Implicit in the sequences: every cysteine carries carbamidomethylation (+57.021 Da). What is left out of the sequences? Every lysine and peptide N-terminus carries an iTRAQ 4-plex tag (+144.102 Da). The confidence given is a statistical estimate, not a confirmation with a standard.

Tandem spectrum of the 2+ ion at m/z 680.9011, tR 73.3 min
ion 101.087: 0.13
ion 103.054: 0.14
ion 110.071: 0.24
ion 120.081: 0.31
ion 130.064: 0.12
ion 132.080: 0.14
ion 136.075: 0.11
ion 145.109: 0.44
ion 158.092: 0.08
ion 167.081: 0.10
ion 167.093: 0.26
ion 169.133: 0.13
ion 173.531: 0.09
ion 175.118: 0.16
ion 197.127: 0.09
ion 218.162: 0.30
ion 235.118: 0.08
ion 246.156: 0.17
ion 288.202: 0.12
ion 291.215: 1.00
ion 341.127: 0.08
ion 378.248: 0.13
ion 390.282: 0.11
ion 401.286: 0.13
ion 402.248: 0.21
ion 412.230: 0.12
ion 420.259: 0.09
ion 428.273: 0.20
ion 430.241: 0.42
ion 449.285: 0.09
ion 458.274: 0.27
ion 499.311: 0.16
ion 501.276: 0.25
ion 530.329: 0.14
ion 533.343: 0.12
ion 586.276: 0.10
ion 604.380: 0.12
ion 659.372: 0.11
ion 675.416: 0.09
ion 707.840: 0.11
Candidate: LAEVEAALEK [very strong, 99%]
Modified residues: only the fixed ones
Molecular formula: C55[13C]6H105N13[15N]2O19
Error: +1.7 ppm
Share of listed intensity explained: 32%
Cleavages seen: 6 of 9
Protein: Plectin (PLEC, Q15149)
Precursor neutral mass: 1359.788 Da
Residues whose order the peaks leave open: L1-E3, V4-E5
Assignments: y1 = 291.215, whole tag = 145.109, b3 = 458.274, y2-H2O = 402.248, y3 = 533.343, y4 = 604.380, y2 = 420.259, y5 = 675.416

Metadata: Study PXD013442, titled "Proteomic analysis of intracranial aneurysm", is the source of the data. Source organism: Homo sapiens. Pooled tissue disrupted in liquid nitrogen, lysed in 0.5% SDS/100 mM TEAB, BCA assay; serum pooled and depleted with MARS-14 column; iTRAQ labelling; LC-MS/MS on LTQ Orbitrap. Protein cleavage by trypsin. Instrument: LTQ Orbitrap; fragmentation: HCD.